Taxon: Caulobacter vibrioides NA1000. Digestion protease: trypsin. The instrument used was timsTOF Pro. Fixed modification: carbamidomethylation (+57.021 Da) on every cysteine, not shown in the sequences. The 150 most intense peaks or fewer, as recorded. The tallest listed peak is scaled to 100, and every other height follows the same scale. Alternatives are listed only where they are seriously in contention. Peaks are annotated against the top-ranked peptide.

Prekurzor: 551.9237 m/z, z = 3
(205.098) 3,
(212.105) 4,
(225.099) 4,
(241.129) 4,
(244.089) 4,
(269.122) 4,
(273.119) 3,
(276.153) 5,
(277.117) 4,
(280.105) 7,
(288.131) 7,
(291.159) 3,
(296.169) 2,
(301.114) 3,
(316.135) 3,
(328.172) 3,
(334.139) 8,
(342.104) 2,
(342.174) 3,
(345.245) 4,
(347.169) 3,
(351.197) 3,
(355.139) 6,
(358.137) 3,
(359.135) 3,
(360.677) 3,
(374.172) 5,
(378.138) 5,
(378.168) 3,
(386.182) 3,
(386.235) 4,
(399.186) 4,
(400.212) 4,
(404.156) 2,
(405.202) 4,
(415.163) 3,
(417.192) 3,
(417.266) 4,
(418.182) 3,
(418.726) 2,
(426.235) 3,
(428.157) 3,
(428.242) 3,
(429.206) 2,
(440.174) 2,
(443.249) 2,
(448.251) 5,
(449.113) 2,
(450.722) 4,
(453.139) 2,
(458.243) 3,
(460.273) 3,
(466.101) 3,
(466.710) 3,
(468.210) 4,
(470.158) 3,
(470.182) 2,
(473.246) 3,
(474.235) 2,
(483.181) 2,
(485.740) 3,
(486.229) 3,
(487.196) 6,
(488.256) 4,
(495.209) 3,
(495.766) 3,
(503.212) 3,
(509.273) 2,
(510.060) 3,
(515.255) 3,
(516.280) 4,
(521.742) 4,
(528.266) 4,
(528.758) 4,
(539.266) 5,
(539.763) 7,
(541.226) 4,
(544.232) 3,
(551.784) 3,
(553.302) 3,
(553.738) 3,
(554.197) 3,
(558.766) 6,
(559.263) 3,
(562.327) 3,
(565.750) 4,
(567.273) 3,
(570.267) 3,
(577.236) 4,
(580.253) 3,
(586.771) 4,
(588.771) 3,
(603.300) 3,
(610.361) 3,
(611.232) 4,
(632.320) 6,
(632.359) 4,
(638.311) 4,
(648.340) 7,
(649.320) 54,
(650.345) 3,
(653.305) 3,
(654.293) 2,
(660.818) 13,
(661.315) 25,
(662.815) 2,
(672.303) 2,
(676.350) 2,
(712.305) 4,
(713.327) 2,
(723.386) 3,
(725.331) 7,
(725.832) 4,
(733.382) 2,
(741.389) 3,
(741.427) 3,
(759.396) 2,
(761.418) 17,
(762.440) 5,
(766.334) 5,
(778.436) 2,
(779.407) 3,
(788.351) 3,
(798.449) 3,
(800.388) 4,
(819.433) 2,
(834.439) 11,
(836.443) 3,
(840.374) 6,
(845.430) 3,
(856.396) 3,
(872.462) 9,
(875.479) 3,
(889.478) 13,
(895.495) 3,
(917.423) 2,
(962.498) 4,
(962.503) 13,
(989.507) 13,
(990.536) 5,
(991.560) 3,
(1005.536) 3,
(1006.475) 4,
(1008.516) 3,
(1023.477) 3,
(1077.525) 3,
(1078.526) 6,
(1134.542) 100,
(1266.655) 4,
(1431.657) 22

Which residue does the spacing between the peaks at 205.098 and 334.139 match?
The gap amounts to 129.041; the matching residue is glutamate (E) at residue mass 129.043.

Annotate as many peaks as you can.
205.10: b(2)
276.15: y(2)
301.11: GDQ internal
316.14: b(3)-H2O
334.14: b(3)
358.14: GDQG internal
359.14: WGD internal
374.17: PFE internal
405.20: y(3)
473.25: y(8)-NH3^2
487.20: WGDQ internal
503.21: PFEE internal
539.27: y(9)^2
539.76: y(9)^2 isotope
558.77: y(10)-H2O^2
559.26: y(10)-H2O^2 isotope
577.24: b(5)
649.32: y(5)
660.82: y(11)^2
725.33: y(12)^2
725.83: y(12)^2 isotope
759.40: y(6)-H2O
834.44: y(7)
962.50: y(8)
1077.53: y(9)
1134.54: y(10)
1431.66: y(12)-H2O

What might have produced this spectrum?
GFEWGDQGKPFEEK
Certainty: confident, 99%